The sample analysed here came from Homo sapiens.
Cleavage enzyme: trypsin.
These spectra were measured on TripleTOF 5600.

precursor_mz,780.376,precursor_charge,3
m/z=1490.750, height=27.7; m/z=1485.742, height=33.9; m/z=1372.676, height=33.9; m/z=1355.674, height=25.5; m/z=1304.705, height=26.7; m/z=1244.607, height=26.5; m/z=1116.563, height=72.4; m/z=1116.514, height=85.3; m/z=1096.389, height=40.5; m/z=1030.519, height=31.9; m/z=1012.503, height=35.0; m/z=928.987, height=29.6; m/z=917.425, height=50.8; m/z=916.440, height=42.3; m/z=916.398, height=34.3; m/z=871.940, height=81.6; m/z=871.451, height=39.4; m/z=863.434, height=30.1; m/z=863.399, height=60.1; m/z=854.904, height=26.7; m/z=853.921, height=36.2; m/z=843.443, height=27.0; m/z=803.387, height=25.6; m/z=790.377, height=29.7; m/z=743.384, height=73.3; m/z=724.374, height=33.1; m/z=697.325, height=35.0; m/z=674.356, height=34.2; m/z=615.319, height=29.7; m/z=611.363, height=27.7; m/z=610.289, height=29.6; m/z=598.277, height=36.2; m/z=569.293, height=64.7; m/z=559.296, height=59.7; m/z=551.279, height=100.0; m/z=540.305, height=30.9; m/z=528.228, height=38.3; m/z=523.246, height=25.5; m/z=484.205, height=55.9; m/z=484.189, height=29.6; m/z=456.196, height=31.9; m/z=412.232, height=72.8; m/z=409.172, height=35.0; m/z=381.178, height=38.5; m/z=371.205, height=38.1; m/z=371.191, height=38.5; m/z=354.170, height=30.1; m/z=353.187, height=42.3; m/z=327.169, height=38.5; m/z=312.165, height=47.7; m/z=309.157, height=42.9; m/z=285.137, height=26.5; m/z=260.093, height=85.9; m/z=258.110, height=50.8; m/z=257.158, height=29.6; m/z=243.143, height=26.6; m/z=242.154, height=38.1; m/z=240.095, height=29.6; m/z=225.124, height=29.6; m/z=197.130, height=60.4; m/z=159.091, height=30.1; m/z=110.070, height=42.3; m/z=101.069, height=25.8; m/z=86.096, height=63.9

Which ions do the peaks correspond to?
y3 +HQK 412.232; y4 +F 559.296; y7 +NQD 916.440; y9 +SL 1116.563; y10 +Q 1244.607; y11 +Q 1372.676; y12 +L 1485.742; y12++ 743.384; y14++ +QE 871.940; b2 +[-17.0265]-QL 225.124; b5 +SDG 484.205; y8-NH3 1012.503; y14-NH3++ 863.399; b4-H2O 409.172; a2 197.130; IQE internal 371.191; immonium L/I 86.096; immonium H 110.070

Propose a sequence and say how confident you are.
[-17.0265]-QLSDGIQELQQSLNQDFHQK
Probability correct: 99%